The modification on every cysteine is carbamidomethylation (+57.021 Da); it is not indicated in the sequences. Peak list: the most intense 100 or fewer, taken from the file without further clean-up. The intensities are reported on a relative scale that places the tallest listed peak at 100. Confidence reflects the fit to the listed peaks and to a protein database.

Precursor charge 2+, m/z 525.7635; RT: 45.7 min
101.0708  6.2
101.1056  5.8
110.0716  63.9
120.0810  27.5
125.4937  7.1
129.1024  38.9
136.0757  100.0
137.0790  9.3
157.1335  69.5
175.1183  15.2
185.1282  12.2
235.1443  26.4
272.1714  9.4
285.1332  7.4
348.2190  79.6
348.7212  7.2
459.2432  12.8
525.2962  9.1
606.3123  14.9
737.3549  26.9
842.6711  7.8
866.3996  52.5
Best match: AIEMFHFR
P(correct): 99%
Runners-up: none in contention
PTMs: none; Elemental formula: C49H71N13O11S; Calculated mass: 1049.5117 Da; Cleavages seen: 5 of 7; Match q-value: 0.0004; Species: Homo sapiens; Observed mass: 1049.512 Da
What each peak is: 157.1335 = a2, 110.0716 = imm(H), 866.3996 = y6, 120.0810 = imm(F), 737.3549 = y5, 175.1183 = y1, 606.3123 = y4, 459.2432 = y3, 185.1282 = b2, 285.1332 = int(FH)

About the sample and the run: Sample source (organism): Homo sapiens. Experimental condition: run type: fraction series; material: kidney cortex biopsy, pooled; fraction: gel slice 15. Proteolysis: trypsin. These spectra were measured on Q Exactive HF.